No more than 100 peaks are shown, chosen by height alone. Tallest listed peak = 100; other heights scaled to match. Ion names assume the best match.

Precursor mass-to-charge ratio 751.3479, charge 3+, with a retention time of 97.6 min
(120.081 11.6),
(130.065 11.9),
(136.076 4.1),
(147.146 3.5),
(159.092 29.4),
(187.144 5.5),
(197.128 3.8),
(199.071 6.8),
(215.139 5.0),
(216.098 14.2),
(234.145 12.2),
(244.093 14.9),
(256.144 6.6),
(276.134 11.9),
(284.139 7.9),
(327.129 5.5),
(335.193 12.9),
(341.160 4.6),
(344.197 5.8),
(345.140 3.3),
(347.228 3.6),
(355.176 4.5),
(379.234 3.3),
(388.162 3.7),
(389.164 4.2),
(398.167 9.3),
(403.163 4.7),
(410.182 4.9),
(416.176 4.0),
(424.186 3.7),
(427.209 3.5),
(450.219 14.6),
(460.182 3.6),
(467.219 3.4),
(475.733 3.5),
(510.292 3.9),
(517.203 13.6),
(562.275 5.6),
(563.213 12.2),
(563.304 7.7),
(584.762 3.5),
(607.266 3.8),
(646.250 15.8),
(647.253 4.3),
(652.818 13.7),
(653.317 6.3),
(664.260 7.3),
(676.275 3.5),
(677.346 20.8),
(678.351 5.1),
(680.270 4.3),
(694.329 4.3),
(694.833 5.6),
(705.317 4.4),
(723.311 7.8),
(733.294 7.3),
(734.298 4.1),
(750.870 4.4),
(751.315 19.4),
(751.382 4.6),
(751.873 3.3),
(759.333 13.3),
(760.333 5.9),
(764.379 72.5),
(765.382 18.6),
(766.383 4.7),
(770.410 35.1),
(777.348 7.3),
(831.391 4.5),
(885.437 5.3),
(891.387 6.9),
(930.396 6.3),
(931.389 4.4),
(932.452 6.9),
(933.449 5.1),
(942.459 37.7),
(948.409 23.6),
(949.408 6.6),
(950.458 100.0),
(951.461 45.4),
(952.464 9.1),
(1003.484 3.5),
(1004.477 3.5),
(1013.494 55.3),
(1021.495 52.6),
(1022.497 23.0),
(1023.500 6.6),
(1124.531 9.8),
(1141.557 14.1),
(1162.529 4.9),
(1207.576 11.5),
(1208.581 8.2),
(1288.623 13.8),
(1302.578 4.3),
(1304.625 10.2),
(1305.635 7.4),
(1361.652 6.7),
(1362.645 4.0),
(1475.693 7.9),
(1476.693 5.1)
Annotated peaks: [(187.144, "int TI-CO"), (197.128, "int TI-H2O"), (215.139, "int TI"), (216.098, "a2"), (234.145, "y2"), (244.093, "b2"), (256.144, "int PW-CO"), (284.139, "int PW"), (327.129, "b3-H2O"), (335.193, "y3"), (341.160, "int GPW"), (345.140, "b3"), (355.176, "int PWA"), (388.162, "int WSN"), (398.167, "b4-H2O"), (416.176, "b4"), (450.219, "y4"), (467.219, "y8-NH3^2"), (475.733, "y8^2"), (563.213, "b5"), (563.304, "y5"), (646.250, "b6-H2O"), (647.253, "b6-H2O+i"), (652.818, "y11^2"), (653.317, "y11^2+i"), (664.260, "b6"), (677.346, "y6"), (678.351, "y6+i"), (759.333, "b7-H2O"), (760.333, "b7-H2O+i"), (764.379, "y7"), (765.382, "y7+i"), (766.383, "y7+2i"), (777.348, "b7"), (891.387, "b8"), (930.396, "b9-H2O"), (932.452, "y8-H2O"), (933.449, "y8-H2O+i"), (948.409, "b9"), (949.408, "b9+i"), (950.458, "y8"), (951.461, "y8+i"), (952.464, "y8+2i"), (1003.484, "y9-H2O"), (1004.477, "y9-NH3"), (1021.495, "y9"), (1022.497, "y9+i"), (1023.500, "y9+2i"), (1207.576, "y10"), (1208.581, "y10+i"), (1302.578, "b12"), (1304.625, "y11"), (1305.635, "y11+i"), (1361.652, "y12"), (1362.645, "y12+i"), (1475.693, "y13"), (1476.693, "y13+i")]
Peptide matches:
  [Carbamidomethyl]-GETAM[Oxidation]TINGPWAWSNIDTSK, tentative
  GE[Carbamidomethyl]TAM[Oxidation]TINGPWAWSNIDTSK, speculative
The doubt is over which residue is modified.

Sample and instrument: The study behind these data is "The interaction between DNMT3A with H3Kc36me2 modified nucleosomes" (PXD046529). Sample origin: Homo sapiens. Conditions of this sample: material: recombinant DNMT3A1 (1-427) in complex with H3Kc36me2 nucleosomes; treatment: EDC/sulfo-NHS cross-linking; extract: gel bands above DNMT3A1 1-427, tryptic digest. Peptides were generated by digestion with trypsin. The measurements were made on Orbitrap Fusion Lumos.